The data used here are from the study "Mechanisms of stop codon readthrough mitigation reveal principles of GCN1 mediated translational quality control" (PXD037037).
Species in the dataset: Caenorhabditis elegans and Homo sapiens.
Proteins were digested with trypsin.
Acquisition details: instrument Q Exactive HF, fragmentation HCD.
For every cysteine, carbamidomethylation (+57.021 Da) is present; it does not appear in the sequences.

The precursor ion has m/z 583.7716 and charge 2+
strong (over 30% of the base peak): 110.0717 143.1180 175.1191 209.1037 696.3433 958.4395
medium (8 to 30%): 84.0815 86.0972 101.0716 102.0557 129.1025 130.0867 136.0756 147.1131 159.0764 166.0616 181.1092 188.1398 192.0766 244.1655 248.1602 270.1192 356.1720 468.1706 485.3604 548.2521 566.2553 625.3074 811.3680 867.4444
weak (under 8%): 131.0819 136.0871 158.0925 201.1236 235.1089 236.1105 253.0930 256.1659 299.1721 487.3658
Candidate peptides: {"AHFN(deam)APSHER": "99%"}
Molecular formula: C50H71N17O16 | Bonds covered: 6 of 9 | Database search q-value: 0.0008 | From protein: Large ribosomal subunit protein uL24 (rpl-26, Q19869) | Residues: 17-26 | Measured neutral mass: 1165.529 Da | Order taken from the database: P6-E9
Explained peaks:
  102.06 E immonium
  110.07 H immonium
  158.09 y1-NH3
  175.12 y1
  181.11 a2
  209.10 b2
  356.17 b3
  548.25 y9²⁺
  625.31 y5
  696.34 y6
  811.37 y7
  958.44 y8